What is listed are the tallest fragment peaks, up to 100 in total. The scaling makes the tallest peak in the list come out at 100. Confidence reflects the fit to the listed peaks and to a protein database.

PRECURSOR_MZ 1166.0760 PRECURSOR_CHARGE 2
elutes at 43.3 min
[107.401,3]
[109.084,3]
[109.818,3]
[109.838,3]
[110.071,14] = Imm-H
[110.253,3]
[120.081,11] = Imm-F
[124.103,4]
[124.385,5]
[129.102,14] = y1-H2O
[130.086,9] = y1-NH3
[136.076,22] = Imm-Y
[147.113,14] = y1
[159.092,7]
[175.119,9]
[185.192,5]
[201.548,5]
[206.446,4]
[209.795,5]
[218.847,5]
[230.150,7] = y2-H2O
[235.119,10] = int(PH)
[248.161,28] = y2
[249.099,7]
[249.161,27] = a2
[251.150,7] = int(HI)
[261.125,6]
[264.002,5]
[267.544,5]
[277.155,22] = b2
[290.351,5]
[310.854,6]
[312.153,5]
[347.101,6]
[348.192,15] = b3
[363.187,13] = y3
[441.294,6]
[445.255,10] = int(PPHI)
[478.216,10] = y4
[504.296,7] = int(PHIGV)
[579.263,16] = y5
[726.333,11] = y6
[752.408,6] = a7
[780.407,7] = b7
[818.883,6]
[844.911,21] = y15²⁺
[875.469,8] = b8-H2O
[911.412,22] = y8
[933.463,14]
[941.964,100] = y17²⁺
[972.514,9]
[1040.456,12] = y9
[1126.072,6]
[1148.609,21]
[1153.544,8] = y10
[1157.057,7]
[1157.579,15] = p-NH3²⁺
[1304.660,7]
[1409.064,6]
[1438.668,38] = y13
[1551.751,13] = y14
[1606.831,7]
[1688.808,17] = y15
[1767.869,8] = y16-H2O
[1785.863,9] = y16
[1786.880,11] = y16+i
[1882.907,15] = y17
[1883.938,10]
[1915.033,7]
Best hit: YIATPPHIGVEIEANFTDDTK (prob. 0.99)
Modified residues: none
Elemental formula: C105H159N25O35
Matched intensity: 73%
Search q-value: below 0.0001
Source protein: Secretion protein (CTM53_06745, A0AAJ3RT95)
Residues: 373-393
Protein's organism: Prevotella intermedia
Measured neutral mass: 2330.137 Da
Stretches of unproven order: Y1-I2, G9-E11, A14-N15

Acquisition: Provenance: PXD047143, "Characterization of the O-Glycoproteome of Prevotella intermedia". Derived from Prevotella intermedia ATCC 25611 = DSM 20706. Recorded for this sample: strain: ATCC 25611. The protease here was trypsin. Instrument = Orbitrap Fusion Lumos.